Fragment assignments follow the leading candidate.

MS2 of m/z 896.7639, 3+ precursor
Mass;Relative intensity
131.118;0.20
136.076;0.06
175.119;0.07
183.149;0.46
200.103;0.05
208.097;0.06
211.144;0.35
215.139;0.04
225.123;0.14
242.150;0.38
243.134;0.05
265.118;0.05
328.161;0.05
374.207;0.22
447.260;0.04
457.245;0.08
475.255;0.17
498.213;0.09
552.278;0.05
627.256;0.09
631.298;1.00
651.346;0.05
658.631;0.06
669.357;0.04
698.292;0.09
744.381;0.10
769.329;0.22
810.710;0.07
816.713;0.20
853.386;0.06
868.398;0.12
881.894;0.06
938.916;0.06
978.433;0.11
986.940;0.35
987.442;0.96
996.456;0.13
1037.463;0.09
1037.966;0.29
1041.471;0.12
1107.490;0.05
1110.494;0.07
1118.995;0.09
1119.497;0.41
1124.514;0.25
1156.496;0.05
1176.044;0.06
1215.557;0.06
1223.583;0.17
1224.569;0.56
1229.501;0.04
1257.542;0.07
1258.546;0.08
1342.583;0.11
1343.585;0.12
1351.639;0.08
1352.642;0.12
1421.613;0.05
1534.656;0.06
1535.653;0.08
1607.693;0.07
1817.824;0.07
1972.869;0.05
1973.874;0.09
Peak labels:
631.298,y5
242.150,b2
986.940,y17^2+
374.207,int. PIY
475.255,int. PIYT
225.123,b2-NH3
1041.471,y8
978.433,y17-NH3^2+
744.381,y6
1037.463,y18^2+
1118.995,y19^2+
1973.874,y17 iso1
1258.546,y10 iso1
1535.653,y12 iso1
175.119,y1
1257.542,y10
1534.656,y12
1215.557,y21-NH3^2+
136.076,Imm-Y
1156.496,y9
1972.869,y17
Sequence: LQPIYTPNGGINYTDC(+57.02)HIPNNMR
ID confidence: 99%
Lower-ranked matches: none found
Modifications: carbamidomethylation on C16
Calculated monoisotopic mass: 2687.2584 Da
Precursor error: +4.2 ppm
Bonds covered: 11 of 22
From protein: Leucine-rich repeat transmembrane protein FLRT2 (FLRT2, O43155)
Location: 624-646
Stretches of unproven order: L1-Q2, P3-I4, P7-I11, N12-Y13, C16-H17, P19-M22

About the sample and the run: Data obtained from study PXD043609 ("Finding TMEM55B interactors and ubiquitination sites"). The sample is from Homo sapiens. Sample details: strain: U2OS; material: cells; genotype: overexpression of TMEM55B-GFP; extract: GFP immunoprecipitation, gel bands. Peptides were produced with trypsin as the protease. MS/MS on Orbitrap Fusion Lumos, fragmentation by HCD.